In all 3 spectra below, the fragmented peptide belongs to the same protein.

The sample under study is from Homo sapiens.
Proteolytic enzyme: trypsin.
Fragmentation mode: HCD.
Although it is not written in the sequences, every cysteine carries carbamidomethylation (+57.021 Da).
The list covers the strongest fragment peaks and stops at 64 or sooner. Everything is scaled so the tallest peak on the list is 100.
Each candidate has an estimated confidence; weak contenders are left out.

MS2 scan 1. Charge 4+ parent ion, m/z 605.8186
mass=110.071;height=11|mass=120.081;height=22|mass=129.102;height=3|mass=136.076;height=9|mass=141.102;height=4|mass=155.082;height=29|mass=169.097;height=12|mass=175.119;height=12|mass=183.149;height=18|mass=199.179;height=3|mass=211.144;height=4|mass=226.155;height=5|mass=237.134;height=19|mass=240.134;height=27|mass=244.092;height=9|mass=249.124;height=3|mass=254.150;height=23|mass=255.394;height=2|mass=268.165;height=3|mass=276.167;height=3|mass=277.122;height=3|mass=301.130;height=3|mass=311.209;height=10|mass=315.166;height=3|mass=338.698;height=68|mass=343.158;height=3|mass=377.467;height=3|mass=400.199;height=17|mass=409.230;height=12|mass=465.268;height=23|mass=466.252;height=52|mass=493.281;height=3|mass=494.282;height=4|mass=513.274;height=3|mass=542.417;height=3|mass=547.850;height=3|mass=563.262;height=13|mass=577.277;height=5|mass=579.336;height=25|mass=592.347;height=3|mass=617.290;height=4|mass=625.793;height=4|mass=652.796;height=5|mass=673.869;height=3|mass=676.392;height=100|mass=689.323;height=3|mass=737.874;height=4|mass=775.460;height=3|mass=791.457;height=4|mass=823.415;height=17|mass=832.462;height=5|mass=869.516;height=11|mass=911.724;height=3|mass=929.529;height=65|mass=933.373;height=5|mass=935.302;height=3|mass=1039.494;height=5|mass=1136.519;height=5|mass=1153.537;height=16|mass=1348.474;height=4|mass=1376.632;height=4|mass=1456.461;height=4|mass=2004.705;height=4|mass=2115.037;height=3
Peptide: VHYYIFTDNPAAVPGVPLGPHR 0.99
Assigned peaks: {"y6": 676.392, "y6 2+": 338.698, "y9": 929.529, "y4": 466.252, "int. PG": 155.082, "int. PAA": 240.134, "y5": 579.336, "int. VPG": 254.150, "y9 2+": 465.268, "imm F": 120.081, "b2": 237.134, "int. PL-CO": 183.149, "b3": 400.199, "b6": 823.415, "b9": 1153.537, "b4": 563.262, "y3": 409.230, "y1": 175.119, "int. PA": 169.097, "imm H": 110.071, "imm Y": 136.076, "b8": 1039.494, "b11-NH3 2+": 652.796, "b9-NH3": 1136.519, "b9 2+": 577.277, "int. PL": 211.144, "int. PA-CO": 141.102, "b10 2+": 625.793, "b10-NH3 2+": 617.290, "y7": 775.460, "int. FT": 249.124, "int. PAAVPG": 493.281, "int. AVP": 268.165, "int. HY": 301.130}

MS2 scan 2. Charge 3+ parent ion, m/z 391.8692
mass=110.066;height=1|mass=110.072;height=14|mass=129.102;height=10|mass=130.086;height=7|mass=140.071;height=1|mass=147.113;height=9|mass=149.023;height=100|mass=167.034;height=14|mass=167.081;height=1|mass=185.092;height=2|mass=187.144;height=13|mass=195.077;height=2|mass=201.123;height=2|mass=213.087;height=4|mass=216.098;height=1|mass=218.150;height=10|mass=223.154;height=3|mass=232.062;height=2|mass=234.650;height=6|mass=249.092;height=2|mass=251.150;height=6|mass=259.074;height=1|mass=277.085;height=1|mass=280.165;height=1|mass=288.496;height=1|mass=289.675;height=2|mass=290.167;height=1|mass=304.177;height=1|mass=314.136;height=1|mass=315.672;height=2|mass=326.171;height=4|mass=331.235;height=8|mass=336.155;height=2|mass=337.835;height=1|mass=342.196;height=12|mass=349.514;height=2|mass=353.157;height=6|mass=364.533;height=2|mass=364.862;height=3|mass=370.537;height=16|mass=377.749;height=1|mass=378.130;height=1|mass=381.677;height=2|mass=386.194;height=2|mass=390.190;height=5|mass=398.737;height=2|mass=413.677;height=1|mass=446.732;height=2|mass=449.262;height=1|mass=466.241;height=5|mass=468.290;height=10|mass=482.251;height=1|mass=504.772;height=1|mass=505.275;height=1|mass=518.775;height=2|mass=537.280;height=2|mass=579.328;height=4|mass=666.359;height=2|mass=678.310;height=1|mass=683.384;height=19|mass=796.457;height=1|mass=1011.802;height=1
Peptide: M(+15.99)ETISQHIAK 0.99
Assigned peaks: {"y6": 683.384, "precursor-CH4SO 3+": 370.537, "imm H": 110.072, "y6 2+": 342.196, "y2": 218.150, "y4": 468.290, "y1-H2O": 129.102, "y1": 147.113, "y3": 331.235, "y1-NH3": 130.086, "int. SQH": 353.157, "y4 2+": 234.650, "int. ISQH": 466.241, "y5-NH3": 579.328, "b2-CH4SO": 213.087, "a2": 249.092, "precursor-NH3 3+": 386.194, "y7 2+": 398.737, "y2-NH3": 201.123, "y6-NH3": 666.359, "b2-H2O": 259.074, "b2": 277.085, "y9-NH3 2+": 505.275, "y9-H2O 2+": 504.772, "b7-NH3 2+": 413.677, "b3": 378.130, "b3-CH4SO": 314.136, "y5-NH3 2+": 290.167, "y8 2+": 449.262}

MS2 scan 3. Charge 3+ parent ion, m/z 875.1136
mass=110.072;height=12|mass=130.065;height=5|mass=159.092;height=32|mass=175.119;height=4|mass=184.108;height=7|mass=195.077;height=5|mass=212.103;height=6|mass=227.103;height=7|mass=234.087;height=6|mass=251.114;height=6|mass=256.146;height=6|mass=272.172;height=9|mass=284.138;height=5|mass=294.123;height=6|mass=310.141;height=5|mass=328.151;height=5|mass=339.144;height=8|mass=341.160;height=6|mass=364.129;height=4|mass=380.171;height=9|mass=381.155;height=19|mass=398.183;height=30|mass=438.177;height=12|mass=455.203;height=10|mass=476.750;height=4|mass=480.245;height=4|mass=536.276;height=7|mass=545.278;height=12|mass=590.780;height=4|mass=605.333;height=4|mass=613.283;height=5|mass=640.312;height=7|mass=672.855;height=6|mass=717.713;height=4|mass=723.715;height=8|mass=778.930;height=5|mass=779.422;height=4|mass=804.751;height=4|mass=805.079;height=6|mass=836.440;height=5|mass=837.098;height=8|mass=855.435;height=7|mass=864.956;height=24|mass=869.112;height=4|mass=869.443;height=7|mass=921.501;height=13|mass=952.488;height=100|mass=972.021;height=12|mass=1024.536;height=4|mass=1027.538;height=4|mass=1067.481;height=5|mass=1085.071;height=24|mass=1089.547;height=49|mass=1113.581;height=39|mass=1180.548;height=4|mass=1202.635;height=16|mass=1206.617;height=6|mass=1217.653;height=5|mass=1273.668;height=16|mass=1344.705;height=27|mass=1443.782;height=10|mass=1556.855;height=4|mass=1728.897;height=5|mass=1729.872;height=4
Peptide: NPWGPETLGDLVAAIHPSYYAVPR 0.99
Assigned peaks: {"y8": 952.488, "y9": 1089.547, "y21 2+": 1113.581, "imm W": 159.092, "b3": 398.183, "y12": 1344.705, "y16 2+": 864.956, "y20 2+": 1085.071, "b3-NH3": 381.155, "y11": 1273.668, "y10": 1202.635, "y17 2+": 921.501, "y9 2+": 545.278, "imm H": 110.072, "y18 2+": 972.021, "b4-NH3": 438.177, "b4": 455.203, "y13": 1443.782, "y2": 272.172, "b3-H2O": 380.171, "y23 3+": 837.098, "int. PE": 227.103, "precursor-NH3 3+": 869.443, "y9-H2O 2+": 536.276, "y7": 855.435, "a2": 184.108, "y22 2+": 1206.617, "int. PW-CO": 256.146, "int. PWG": 341.160, "y12 2+": 672.855, "y22 3+ isotope": 805.079, "b2": 212.103, "y14 2+": 778.930, "y16": 1728.897, "b2-NH3": 195.077, "int. PET-H2O": 310.141, "int. PW": 284.138, "int. PETLGD": 613.283, "b10": 1067.481, "int. PET": 328.151, "y14": 1556.855, "y8 2+": 476.750, "precursor-H2O 3+": 869.112, "y1": 175.119, "y22 3+": 804.751, "y19-H2O 2+": 1027.538}

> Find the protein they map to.
Globoside alpha-1,3-N-acetylgalactosaminyltransferase 1 (GBGT1, Q8N5D6).

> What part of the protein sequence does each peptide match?
VHYYIFTDNPAAVPGVPLGPHR (142-163), METISQHIAK (184-193), NPWGPETLGDLVAAIHPSYYAVPR (213-236).

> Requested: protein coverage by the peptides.
56 of 347 residues; coverage 16%.